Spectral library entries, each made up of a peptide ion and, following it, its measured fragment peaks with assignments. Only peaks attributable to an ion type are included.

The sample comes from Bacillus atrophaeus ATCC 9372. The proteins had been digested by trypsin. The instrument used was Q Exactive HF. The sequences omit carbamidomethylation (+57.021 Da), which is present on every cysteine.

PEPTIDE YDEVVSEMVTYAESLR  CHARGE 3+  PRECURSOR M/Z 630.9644
- 839.425	100 y7
- 575.316	66 y5
- 738.376	54 y6
- 136.075	53 imm Y
- 504.277	29 y4
- 938.482	21 y8
- 279.096	18 b2
- 507.209	18 b4
- 408.138	16 b3
- 375.236	15 y3
- 175.118	14 y1
- 201.123	13 int. VT
- 245.076	12 int. DE
- 822.346	12 b7
- 183.113	10 int. VT-H2O
- 344.142	10 int. DEV
- 953.377	9 b8
- 229.117	8 int. EV
- 251.102	8 a2
- 217.082	7 int. SE
- 390.124	7 b3-H2O
Match confidence: secure, 99%

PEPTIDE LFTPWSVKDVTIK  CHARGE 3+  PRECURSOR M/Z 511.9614
- 120.081	100 imm F
- 233.164	49 a2
- 586.836	39 y10²⁺
- 129.102	32 y1-H2O
- 147.112	20 y1
- 889.532	20 y8
- 130.086	16 y1-NH3
- 159.091	14 imm W
- 256.143	14 int. PW-CO
- 637.863	13 y11²⁺ 13C
- 171.113	11 int. TP-CO
- 637.359	11 y11²⁺
- 261.157	11 b2
- 284.138	11 int. PW
- 201.123	9 int. VT
- 215.137	7 int. TI
- 187.143	6 int. TI-CO
- 187.107	6 int. SV
- 361.246	6 y3
- 199.106	5 int. TP
Match confidence: secure, 99%

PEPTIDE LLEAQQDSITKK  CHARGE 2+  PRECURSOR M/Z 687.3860
- 199.180	100 a2
- 227.175	70 b2
- 1147.583	61 y10
- 1018.543	54 y9
- 129.102	48 y1-H2O
- 947.518	35 y8
- 630.842	29 y11²⁺
- 565.299	28 y10-H2O²⁺
- 356.216	26 b3
- 147.113	26 y1
- 574.302	19 y10²⁺
- 819.454	18 y7
Match confidence: secure, 99%

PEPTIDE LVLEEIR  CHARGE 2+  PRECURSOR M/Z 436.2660
- 86.097	100 imm L/I
- 185.164	98 a2
- 659.371	61 y5
- 72.081	38 imm V
- 213.159	27 b2
- 288.202	22 y2
- 546.286	18 y4
- 175.119	14 y1
- 417.244	11 y3
- 243.134	6 int. LE
- 758.438	6 y6
- 215.139	5 int. LE-CO
- 372.176	4 int. LEE
- 158.092	4 y1-NH3
- 102.055	2 imm E
- 84.045	2 imm E-H2O
- 528.281	2 y4-H2O
- 330.190	2 y5²⁺
Match confidence: secure, 99%

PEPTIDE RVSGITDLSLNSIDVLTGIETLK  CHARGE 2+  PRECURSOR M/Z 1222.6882
- 729.388	100 b7
- 1214.161	97 precursor-NH3²⁺
- 1471.771	89 b14
- 1213.673	54 precursor-H2O²⁺
- 1683.914	53 b16
- 973.582	50 y9
- 761.429	48 y7
- 1570.819	47 b15
- 490.283	43 y4
- 842.467	41 b8
- 361.242	39 y3
- 1715.948	38 y16
- 874.521	33 y8
- 660.386	32 y6
- 1356.737	31 b13
- 260.196	30 y2
- 785.917	27 b15²⁺
- 1156.627	25 b11
- 1955.030	24 b19
- 1784.933	23 b17
- 1088.601	23 y10
- 2084.109	21 b20
- 1042.582	20 b10
- 736.896	19 b14²⁺ 13C
- 736.390	18 b14²⁺
- 1841.962	18 b18
- 1767.948	15 b17-NH3
- 929.500	14 b9
- 513.312	13 b5
- 472.275	11 y4-H2O
- 215.139	11 int. IT
- 401.202	10 int. TGIE
Match confidence: secure, 99%